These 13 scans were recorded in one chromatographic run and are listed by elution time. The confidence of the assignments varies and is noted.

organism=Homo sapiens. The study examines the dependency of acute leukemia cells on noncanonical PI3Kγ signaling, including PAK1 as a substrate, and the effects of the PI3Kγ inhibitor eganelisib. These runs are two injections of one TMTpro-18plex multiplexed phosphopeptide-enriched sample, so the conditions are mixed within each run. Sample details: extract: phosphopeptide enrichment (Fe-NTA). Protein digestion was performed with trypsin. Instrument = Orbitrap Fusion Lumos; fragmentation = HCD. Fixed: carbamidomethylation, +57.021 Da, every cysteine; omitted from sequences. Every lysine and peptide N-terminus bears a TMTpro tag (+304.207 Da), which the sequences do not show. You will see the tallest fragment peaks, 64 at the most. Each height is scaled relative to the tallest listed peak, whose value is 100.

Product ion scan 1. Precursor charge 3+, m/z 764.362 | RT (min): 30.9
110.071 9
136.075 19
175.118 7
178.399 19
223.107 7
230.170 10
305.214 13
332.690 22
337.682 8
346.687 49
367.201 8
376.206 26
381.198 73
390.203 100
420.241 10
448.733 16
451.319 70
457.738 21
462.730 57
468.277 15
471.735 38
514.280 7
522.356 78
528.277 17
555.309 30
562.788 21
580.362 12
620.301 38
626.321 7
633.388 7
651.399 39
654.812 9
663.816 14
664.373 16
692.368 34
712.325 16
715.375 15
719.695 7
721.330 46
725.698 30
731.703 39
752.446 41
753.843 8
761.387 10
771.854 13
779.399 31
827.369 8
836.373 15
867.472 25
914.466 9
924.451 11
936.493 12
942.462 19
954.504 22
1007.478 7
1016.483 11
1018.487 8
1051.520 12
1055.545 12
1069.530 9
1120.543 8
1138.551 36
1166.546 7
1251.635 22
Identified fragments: 451.32 y1 +K, 522.36 y2 +A, 651.40 y3 +E, 752.45 y4 +T, 867.47 y5 +D, 954.50 y6 +S, 1069.53 y7 +D, 468.28 b1 +Y, 555.31 b2 +S, 692.37 b3 +H, 346.69 b3++, 779.40 b4 +S, 390.20 b4++, 942.46 b5 +Y, 471.74 b5++, 1055.55 b6 +L, 528.28 b6++, 633.39 y3-H2O, 936.49 y6-H2O, 1051.52 y7-H2O, 1138.55 y8-H3PO4, 1251.64 y9-H3PO4, 626.32 y9-H3PO4++, 337.68 b3-H2O++, 761.39 b4-H2O, 381.20 b4-H2O++, 924.45 b5-H2O, 462.73 b5-H2O++, 562.79 b7-H3PO4++, 620.30 b8-H3PO4++, 663.82 b9-H3PO4++, 721.33 b10-H3PO4++, 771.85 b11-H3PO4++, 836.37 b12-H3PO4++, 664.37 a3, 914.47 a5, 731.70 p-H3PO4+++, 110.07 imm(H), 136.08 imm(Y), 305.21 tag ion
Leading candidate: YSHSYLS[+79.9663]DSDTEAK
P(correct): 99%
Close rivals: n/a
Modifications: phosphorylation on S7
Elemental formula: C84[13C]14H150N19[15N]4O37P
Order not shown by the fragments: none

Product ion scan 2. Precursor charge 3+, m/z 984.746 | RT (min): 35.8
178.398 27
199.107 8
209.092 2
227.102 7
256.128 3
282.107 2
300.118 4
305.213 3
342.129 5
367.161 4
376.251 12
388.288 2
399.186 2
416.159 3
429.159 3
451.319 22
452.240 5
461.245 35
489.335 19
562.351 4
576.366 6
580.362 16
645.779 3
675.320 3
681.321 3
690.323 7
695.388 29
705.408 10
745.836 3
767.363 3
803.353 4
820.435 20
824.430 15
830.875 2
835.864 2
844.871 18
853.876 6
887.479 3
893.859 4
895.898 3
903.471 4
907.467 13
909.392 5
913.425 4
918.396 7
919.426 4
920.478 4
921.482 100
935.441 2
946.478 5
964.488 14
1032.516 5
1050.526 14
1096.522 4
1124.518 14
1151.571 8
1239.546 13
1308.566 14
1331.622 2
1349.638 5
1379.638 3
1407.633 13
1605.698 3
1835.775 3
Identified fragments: 451.32 y1 +K, 580.36 y2 +E, 695.39 y3 +D, 824.43 y4 +E, 921.48 y5 +P, 461.25 y5++, 1050.53 y6 +E, 1151.57 y7 +T, 376.25 b1 +A, 489.34 b2 +I, 576.37 b3 +S, 705.41 b4 +E, 820.44 b5 +D, 907.47 b6 +S, 964.49 b7 +G, 1124.52 b8 +C, 1239.55 b9 +D, 562.35 y2-H2O, 903.47 y5-H2O, 452.24 y5-H2O++, 1032.52 y6-H2O, 1349.64 y9-H3PO4, 675.32 y9-H3PO4++, 946.48 b7-H2O, 1308.57 b10-H3PO4, 1407.63 b11-H3PO4, 1096.52 a8, 199.11 EP-CO internal, 209.09 EP-H2O internal, 227.10 EP internal, 342.13 PED internal, 305.21 tag ion
Leading candidate: AISEDSGCDS[+79.9663]VT[+79.9663]DTEPEDEK
P(correct): 95%
Close rivals: n/a
Modifications: phosphorylation on S10 and phosphorylation on T12
Elemental formula: C101[13C]14H186N24[15N]4O55P2S
Order not shown by the fragments: S10-D13

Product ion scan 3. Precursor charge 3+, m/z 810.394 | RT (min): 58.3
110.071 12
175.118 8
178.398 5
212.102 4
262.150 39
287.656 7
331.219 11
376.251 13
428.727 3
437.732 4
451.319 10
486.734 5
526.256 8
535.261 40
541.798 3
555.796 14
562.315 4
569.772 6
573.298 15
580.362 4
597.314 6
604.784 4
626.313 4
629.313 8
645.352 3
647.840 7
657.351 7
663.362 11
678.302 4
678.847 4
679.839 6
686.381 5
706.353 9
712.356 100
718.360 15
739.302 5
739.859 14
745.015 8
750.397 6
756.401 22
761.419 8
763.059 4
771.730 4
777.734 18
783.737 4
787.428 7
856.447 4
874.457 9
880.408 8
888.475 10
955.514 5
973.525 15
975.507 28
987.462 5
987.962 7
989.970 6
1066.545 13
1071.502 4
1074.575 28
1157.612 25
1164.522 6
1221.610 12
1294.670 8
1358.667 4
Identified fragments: 175.12 y1 +R, 262.15 y2 +S, 573.30 y5 +PVD, 686.38 y6 +L, 787.43 y7 +T, 888.48 y8 +T, 975.51 y9 +S, 1074.58 y10 +V, 1221.61 y11 +M[+15.9949], 1358.67 y12 +H, 679.84 y12++, 1071.50 b7, 604.78 b8++ +H, 678.30 b9++ +M[+15.9949], 1157.61 y11-CH4SO, 1294.67 y12-CH4SO, 647.84 y12-CH4SO++, 562.32 b3-H3PO4, 663.36 b4-H3PO4, 874.46 b6-H3PO4, 973.53 b7-H3PO4, 555.80 b8-H3PO4++, 629.31 b9-H3PO4++, 678.85 b10-H3PO4++, 777.73 p-H3PO4+++, 110.07 imm(H)
Leading candidate: S[+79.9663]TSTPNVHM[+15.9949]VSTTLPVDSR
P(correct): 35%
Close rivals: STS[+79.9663]TPNVHM[+15.9949]VSTTLPVDSR (30%); STST[+79.9663]PNVHM[+15.9949]VSTTLPVDSR (25%); ST[+79.9663]STPNVHM[+15.9949]VSTTLPVDSR (10%)
Positional isomers that this scan does not fully resolve.

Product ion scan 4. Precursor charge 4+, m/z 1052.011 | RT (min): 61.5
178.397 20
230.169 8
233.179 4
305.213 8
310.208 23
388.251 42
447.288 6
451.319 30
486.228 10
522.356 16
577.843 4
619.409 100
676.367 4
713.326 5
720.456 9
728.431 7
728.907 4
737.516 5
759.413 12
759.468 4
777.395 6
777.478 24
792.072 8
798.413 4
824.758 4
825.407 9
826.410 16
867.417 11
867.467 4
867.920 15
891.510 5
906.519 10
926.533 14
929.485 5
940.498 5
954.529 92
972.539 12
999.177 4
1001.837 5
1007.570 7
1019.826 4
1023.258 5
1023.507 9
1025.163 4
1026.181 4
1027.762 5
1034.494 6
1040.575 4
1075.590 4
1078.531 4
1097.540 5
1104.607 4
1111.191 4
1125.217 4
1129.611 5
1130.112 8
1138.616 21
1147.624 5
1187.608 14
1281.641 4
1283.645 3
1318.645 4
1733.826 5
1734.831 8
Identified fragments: 451.32 y1 +K, 522.36 y2 +A, 619.41 y3 +P, 310.21 y3++, 720.46 y4 +T, 777.48 y5 +G, 906.52 y6 +E, 1007.57 y7 +T, 1281.64 y10 +GGC, 1733.83 y14, 867.42 y14++, 737.52 b1 +K, 1138.62 b4 +S[+79.9663]SF, 676.37 b6++ +NV, 777.40 b8++ +SD, 940.50 b11++ +VAR, 759.47 y5-H2O, 447.29 b3-H3PO4++, 577.84 b5-H3PO4++, 891.51 b11-H3PO4++, 1075.59 b15-H3PO4++, 1187.61 b17-H3PO4++, 305.21 tag ion, 867.92 y14++ iso1, 1734.83 y14 iso1
Leading candidate: KS[+79.9663]SFNVSDVARPEAAGS[+79.9663]PPEEGGCTEGTPAK
P(correct): 55%
Close rivals: KSS[+79.9663]FNVSDVARPEAAGS[+79.9663]PPEEGGCTEGTPAK (45%)
Positional isomers that this scan does not fully resolve.

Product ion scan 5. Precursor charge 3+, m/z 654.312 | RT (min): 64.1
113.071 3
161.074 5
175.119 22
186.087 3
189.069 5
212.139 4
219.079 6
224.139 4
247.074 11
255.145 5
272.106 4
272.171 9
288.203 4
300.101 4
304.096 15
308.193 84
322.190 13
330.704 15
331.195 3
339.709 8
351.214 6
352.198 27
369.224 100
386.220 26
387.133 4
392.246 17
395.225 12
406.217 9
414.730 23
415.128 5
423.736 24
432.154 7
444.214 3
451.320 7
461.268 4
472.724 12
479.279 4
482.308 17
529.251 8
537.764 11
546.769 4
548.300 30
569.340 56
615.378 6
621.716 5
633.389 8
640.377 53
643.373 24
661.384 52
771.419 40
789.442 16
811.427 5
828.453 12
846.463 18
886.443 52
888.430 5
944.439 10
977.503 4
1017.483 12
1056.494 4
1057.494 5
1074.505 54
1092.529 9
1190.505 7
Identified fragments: 175.12 y1 +R, 272.17 y2 +P, 369.22 y3 +P, 482.31 y4 +L, 569.34 y5 +S, 640.38 y6 +A, 771.42 y7 +M, 886.44 y8 +D, 1017.48 y9 +M, 1074.51 y10 +G, 392.25 b1 +S, 479.28 b2 +S, 944.44 b6, 1190.51 b8 +MD, 255.15 y2-NH3, 351.21 y3-H2O, 352.20 y3-NH3, 1056.49 y10-H2O, 461.27 b2-H2O, 548.30 b3-H3PO4, 661.38 b4-H3PO4, 789.44 b5-H3PO4, 846.46 b6-H3PO4, 977.50 b7-H3PO4, 1092.53 b8-H3PO4, 161.07 GM-CO internal, 186.09 QG internal, 189.07 GM internal, 219.08 MD-CO internal, 247.07 MD internal, 304.10 GMD internal, 432.15 QGMD internal, 1057.49 y10-H2O iso1
Leading candidate: SSS[+79.9663]LQGMDMASLPPR
P(correct): 95%
Close rivals: n/a
Modifications: phosphorylation on S3
Elemental formula: C72[13C]7H135N20[15N]2O29PS2
Order not shown by the fragments: S3-Q5

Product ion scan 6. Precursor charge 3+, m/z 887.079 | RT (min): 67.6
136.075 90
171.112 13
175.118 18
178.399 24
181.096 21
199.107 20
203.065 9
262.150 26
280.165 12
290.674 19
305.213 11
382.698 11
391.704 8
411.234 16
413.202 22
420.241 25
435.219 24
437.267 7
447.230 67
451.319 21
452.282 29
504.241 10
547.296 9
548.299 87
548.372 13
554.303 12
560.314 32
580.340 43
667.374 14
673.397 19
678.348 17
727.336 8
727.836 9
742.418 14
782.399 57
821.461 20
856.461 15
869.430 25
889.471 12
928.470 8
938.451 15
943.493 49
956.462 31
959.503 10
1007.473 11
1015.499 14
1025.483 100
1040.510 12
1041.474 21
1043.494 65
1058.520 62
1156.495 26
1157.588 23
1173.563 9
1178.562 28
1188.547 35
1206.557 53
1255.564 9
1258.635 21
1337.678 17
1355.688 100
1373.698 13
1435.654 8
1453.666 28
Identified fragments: 175.12 y1 +R, 262.15 y2 +S, 447.23 y4 +GQ, 560.31 y5 +L, 673.40 y6 +L, 1041.47 y9 +SNS[+79.9663], 1156.50 y10 +D, 1255.56 y11 +V, 1453.67 y13 +PT, 727.34 y13++, 452.28 b1 +F, 580.34 b2 +Q, 667.37 b3 +S, 782.40 b4 +D, 869.43 b5 +S, 956.46 b6 +S, 1043.49 b7 +S, 1206.56 b8 +Y, 742.42 y7-H3PO4, 856.46 y8-H3PO4, 943.49 y9-H3PO4, 1058.52 y10-H3PO4, 1157.59 y11-H3PO4, 1258.64 y12-H3PO4, 1355.69 y13-H3PO4, 1435.65 y13-H2O, 678.35 y13-H3PO4++, 938.45 b6-H2O, 1025.48 b7-H2O, 1188.55 b8-H2O, 928.47 a6, 1015.50 a7, 1178.56 a8, 171.11 LG internal, 181.10 PT-H2O internal, 199.11 PT internal, 203.07 SD internal, 413.20 PTVD internal, 136.08 imm(Y), 305.21 tag ion, 727.84 y13++ iso1
Leading candidate: FQSDSSSYPTVDSNS[+79.9663]LLGQSR
P(correct): 99%
Close rivals: n/a
Modifications: phosphorylation on S15
Elemental formula: C103[13C]7H173N28[15N]2O44P
Order not shown by the fragments: P9-T10, S13-S15, G18-Q19

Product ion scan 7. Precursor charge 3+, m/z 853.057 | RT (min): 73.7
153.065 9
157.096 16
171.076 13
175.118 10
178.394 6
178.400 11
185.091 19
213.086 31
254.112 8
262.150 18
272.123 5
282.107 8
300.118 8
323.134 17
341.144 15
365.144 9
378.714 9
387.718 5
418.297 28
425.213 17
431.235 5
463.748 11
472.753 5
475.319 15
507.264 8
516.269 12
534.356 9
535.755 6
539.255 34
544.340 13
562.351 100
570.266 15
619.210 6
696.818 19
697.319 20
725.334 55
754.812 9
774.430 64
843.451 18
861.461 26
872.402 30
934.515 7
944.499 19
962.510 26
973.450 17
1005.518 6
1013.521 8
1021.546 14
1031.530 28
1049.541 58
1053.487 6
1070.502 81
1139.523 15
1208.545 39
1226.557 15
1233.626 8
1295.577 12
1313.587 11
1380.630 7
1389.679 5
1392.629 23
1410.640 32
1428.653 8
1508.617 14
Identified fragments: 175.12 y1 +R, 262.15 y2 +S, 425.21 y3 +Y, 539.26 y4 +N, 725.33 y5 +W, 872.40 y6 +F, 973.45 y7 +T, 1070.50 y8 +P, 535.76 y8++, 1508.62 y12, 754.81 y12++, 418.30 b1 +L, 475.32 b2 +G, 562.35 b3 +S, 774.43 b5 +PD, 861.46 b6 +S, 962.51 b7 +T, 1049.54 b8 +S, 1233.63 b10 +PS, 1139.52 y9-H3PO4, 570.27 y9-H3PO4++, 1226.56 y10-H3PO4, 1313.59 y11-H3PO4, 1410.64 y12-H3PO4, 544.34 b3-H2O, 843.45 b6-H2O, 944.50 b7-H2O, 1031.53 b8-H2O, 1389.68 b12-H3PO4, 534.36 a3, 934.52 a7, 1021.55 a8, 157.10 SP-CO internal, 185.09 SP internal, 213.09 PD internal, 254.11 SPS-H2O internal, 272.12 SPS internal, 282.11 SPD-H2O internal, 300.12 SPD internal, 365.14 NYS internal
Leading candidate: LGSPDSTSPSSS[+79.9663]PTFWNYSR
P(correct): 98%
Close rivals: n/a
Modifications: phosphorylation on S12
Elemental formula: C103[13C]7H163N26[15N]2O40P
Order not shown by the fragments: P4-D5, P9-S10, S11-S12

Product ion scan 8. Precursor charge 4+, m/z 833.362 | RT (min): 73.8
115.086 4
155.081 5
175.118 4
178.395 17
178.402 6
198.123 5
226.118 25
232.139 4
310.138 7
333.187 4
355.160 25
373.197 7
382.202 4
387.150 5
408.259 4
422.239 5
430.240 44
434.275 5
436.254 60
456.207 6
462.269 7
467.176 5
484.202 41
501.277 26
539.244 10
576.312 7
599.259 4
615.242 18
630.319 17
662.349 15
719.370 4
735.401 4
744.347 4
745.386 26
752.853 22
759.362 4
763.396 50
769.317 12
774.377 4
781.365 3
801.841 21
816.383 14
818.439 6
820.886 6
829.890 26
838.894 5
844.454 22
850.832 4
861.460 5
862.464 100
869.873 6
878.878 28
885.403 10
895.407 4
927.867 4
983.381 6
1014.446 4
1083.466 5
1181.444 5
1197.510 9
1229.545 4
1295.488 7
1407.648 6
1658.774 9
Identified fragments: 175.12 y1 +R, 232.14 y2 +G, 333.19 y3 +T, 430.24 y4 +P, 501.28 y5 +A, 630.32 y6 +E, 759.36 y7 +E, 816.38 y8 +G, 983.38 y9 +S[+79.9663], 850.83 y15++, 927.87 y17++ +PG, 436.25 b1 +M, 662.35 b3 +PE, 763.40 b4 +T, 862.46 b5 +V, 885.40 y9-H3PO4, 1014.45 y10-H3PO4, 1181.44 y11-H3PO4, 1295.49 y12-H3PO4, 801.84 y15-H3PO4++, 878.88 y17-H3PO4++, 745.39 b4-H2O, 844.45 b5-H2O, 408.26 a1, 735.40 a4, 155.08 PG internal, 198.12 PQ-CO internal, 226.12 PQ internal, 355.16 PQE internal, 387.15 QEE internal, 422.24 PPLN internal, 462.27 PGPPL internal, 484.20 PQEE internal, 576.31 PGPPLN internal, 615.24 PQEEM internal
Leading candidate: MPETVPQEEMPGPPLNS[+79.9663]ES[+79.9663]GEEAPTGR
P(correct): 99%
Close rivals: n/a
Modifications: phosphorylation on S17 and phosphorylation on S19
Elemental formula: C127[13C]7H215N33[15N]2O55P2S2
Order not shown by the fragments: P2-E3, P6-M10, P11-G12, P13-E18

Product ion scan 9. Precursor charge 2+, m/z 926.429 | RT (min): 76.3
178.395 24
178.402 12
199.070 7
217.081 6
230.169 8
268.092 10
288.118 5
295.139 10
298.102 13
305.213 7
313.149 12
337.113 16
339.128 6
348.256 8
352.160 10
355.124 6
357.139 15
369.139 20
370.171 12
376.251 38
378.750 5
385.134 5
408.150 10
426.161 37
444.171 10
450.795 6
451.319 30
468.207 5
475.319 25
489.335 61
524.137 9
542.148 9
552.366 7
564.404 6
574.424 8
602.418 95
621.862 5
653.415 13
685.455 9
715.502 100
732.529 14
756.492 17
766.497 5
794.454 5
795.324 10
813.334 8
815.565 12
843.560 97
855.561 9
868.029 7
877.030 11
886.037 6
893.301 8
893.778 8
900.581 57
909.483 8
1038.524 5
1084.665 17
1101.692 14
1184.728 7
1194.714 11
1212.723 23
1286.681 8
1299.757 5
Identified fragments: 376.25 b1 +A, 489.34 b2 +L, 602.42 b3 +L, 715.50 b4 +L, 843.56 b5 +Q, 900.58 b6 +G, 1084.67 b8 +PS, 1212.72 b9 +Q, 1299.76 b10 +S, 288.12 y3-H3PO4, 542.15 y5-H3PO4, 1194.71 b9-H2O, 348.26 a1, 574.42 a3, 815.57 a5, 1184.73 a9, 295.14 PSQ-H2O internal, 313.15 PSQ internal, 370.17 QGPS internal, 305.21 tag ion
Leading candidate: ALLLQGPSQSS[+79.9663]S[+79.9663]EA
P(correct): 90%
Close rivals: n/a
Modifications: phosphorylation on S11 and phosphorylation on S12
Elemental formula: C66[13C]7H125N17[15N]2O32P2
Order not shown by the fragments: P7-S8, S11-A14

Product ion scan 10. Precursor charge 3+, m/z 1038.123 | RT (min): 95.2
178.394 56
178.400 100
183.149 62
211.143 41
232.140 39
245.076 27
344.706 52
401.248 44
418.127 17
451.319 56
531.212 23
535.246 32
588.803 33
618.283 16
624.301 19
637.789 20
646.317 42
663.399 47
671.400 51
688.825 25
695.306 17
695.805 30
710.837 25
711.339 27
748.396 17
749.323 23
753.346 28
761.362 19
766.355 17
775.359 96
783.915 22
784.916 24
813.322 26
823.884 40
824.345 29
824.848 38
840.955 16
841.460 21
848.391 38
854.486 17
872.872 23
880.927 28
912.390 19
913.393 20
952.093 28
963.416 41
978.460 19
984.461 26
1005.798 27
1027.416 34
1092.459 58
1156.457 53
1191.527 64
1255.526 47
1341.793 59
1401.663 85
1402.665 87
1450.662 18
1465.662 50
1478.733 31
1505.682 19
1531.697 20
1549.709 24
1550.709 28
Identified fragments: 232.14 y2 +GR, 535.25 y5 +SSE, 813.32 y7 +MM[+15.9949], 912.39 y8 +V, 1027.42 y9 +D, 1156.46 y10 +E, 1255.53 y11 +V, 1465.66 y13 +PI, 637.79 b8++, 695.31 b9++ +D, 824.35 b11++ +EE, 872.87 b12++ +P, 618.28 y6-CH4SO, 749.32 y7-CH4SO, 848.39 y8-CH4SO, 963.42 y9-CH4SO, 1191.53 y11-CH4SO, 1401.66 y13-CH4SO, 344.71 b4-H3PO4++, 401.25 b5-H3PO4++, 588.80 b8-H3PO4++, 646.32 b9-H3PO4++, 710.84 b10-H3PO4++, 1549.71 b11-H3PO4, 775.36 b11-H3PO4++, 823.88 b12-H3PO4++, 1092.46 b16-NH3++, 695.81 b9++ iso1, 711.34 b10-H3PO4++ iso1, 824.85 b11++ iso1, 913.39 y8 iso1, 1402.67 y13-CH4SO iso1, 1550.71 b11-H3PO4 iso1
Leading candidate: RGTS[+79.9663]LMEDDEEPIVEDVMM[+15.9949]SSEGR
P(correct): 80%
Close rivals: RGT[+79.9663]SLMEDDEEPIVEDVMM[+15.9949]SSEGR (10%); RGT[+79.9663]SLMEDDEEPIVEDVM[+15.9949]MSSEGR (10%)
Positional isomers that this scan does not fully resolve.

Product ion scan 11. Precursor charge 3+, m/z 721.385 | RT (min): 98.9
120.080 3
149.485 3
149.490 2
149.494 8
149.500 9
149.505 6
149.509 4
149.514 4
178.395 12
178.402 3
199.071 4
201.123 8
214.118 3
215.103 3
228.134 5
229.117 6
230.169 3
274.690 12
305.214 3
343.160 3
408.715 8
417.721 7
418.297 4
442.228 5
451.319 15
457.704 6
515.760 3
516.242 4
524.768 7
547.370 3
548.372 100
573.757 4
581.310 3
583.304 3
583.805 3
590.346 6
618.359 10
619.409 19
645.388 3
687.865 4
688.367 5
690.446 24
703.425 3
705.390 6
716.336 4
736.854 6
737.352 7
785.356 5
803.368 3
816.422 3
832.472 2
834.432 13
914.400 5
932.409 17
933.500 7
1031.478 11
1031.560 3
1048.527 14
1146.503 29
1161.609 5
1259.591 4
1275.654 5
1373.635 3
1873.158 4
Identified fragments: 451.32 y1 +K, 548.37 y2 +P, 274.69 y2++, 619.41 y3 +A, 690.45 y4 +A, 418.30 b1 +I, 716.34 b3 +S[+79.9663]M, 803.37 b4 +S, 932.41 b5 +E, 1031.48 b6 +V, 1146.50 b7 +D, 1259.59 b8 +L, 1373.64 b9 +N, 618.36 b3-H3PO4, 705.39 b4-H3PO4, 785.36 b4-H2O, 834.43 b5-H3PO4, 914.40 b5-H2O, 933.50 b6-H3PO4, 1048.53 b7-H3PO4, 1161.61 b8-H3PO4, 1275.65 b9-H3PO4, 201.12 EV-CO internal, 214.12 NV internal, 215.10 VD internal, 228.13 LN internal, 229.12 EV internal, 343.16 DLN internal, 442.23 VDLN internal, 305.21 tag ion
Leading candidate: IS[+79.9663]MSEVDLNVAAPK
P(correct): 99%
Close rivals: n/a
Modifications: phosphorylation on S2
Elemental formula: C79[13C]14H159N18[15N]4O31PS
Order not shown by the fragments: S2-M3

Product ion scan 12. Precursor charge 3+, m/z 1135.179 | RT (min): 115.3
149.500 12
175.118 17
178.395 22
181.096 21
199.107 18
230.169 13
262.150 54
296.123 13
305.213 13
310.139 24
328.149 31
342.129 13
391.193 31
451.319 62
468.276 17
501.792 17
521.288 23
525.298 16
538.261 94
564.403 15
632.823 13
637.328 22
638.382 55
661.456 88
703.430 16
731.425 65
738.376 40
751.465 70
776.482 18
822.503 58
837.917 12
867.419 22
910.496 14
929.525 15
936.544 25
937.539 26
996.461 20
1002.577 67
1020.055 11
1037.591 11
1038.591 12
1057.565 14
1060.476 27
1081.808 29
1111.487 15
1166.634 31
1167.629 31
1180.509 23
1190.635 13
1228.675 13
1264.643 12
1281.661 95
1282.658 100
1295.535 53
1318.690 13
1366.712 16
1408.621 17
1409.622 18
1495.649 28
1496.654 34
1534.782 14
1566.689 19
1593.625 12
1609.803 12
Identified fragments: 175.12 y1 +R, 262.15 y2 +S, 391.19 y3 +E, 538.26 y4 +F, 637.33 y5 +V, 738.38 y6 +T, 867.42 y7 +E, 996.46 y8 +E, 1111.49 y9 +D, 1593.63 y13, 468.28 b1 +Y, 525.30 b2 +G, 638.38 b3 +L, 751.47 b4 +L, 822.50 b5 +A, 936.54 b6 +N, 1037.59 b7 +T, 1166.63 b8 +E, 1281.66 b9 +D, 1180.51 y10-H3PO4, 1295.54 y11-H3PO4, 1408.62 y12-H3PO4, 1495.65 y13-H3PO4, 1566.69 y14-H3PO4, 1264.64 b9-NH3, 181.10 PT-H2O internal, 199.11 PT internal, 310.14 PTE-H2O internal, 328.15 PTE internal, 342.13 EDP internal, 305.21 tag ion, 937.54 b6 iso1, 1038.59 b7 iso1, 1167.63 b8 iso1, 1282.66 b9 iso1, 1409.62 y12-H3PO4 iso1, 1496.65 y13-H3PO4 iso1
Leading candidate: YGLLANTEDPTEMASLDS[+79.9663]DEETVFESR
P(correct): 99%
Close rivals: n/a
Modifications: phosphorylation on S18
Elemental formula: C135[13C]7H221N32[15N]2O58PS
Order not shown by the fragments: P10-A14, S15-S18

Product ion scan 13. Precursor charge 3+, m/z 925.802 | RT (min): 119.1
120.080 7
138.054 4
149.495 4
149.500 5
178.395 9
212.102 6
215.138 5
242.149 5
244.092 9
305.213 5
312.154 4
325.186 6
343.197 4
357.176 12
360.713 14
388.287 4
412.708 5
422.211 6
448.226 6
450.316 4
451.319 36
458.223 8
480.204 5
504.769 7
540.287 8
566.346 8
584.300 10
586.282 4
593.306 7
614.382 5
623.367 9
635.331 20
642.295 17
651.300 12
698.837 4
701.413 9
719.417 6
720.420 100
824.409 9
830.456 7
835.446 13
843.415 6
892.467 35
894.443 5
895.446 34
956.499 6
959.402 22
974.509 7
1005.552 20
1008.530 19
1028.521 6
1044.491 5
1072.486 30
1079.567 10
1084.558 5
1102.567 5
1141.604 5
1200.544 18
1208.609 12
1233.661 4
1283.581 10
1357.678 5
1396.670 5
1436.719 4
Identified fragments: 451.32 y1 +K, 566.35 y2 +D, 623.37 y3 +G, 720.42 y4 +P, 360.71 y4++, 835.45 y5 +D, 892.47 y6 +G, 1005.55 y7 +L, 1233.66 y9 +DI, 959.40 b6, 1072.49 b7 +L, 1200.54 b8 +Q, 635.33 b4-H3PO4, 974.51 b7-H3PO4, 1102.57 b8-H3PO4, 1283.58 b9-H2O, 1396.67 b10-H2O, 1044.49 a7, 215.14 TL internal, 242.15 LQ internal, 244.09 QD internal, 325.19 LQT-H2O internal, 343.20 LQT internal, 357.18 LQD internal, 458.22 TLQD internal, 305.21 tag ion
Leading candidate: SSSS[+79.9663]PELQTLQDILGDPGDK
P(correct): 65%
Close rivals: SSS[+79.9663]SPELQTLQDILGDPGDK (20%); SS[+79.9663]SSPELQTLQDILGDPGDK (10%)
Positional isomers that this scan does not fully resolve.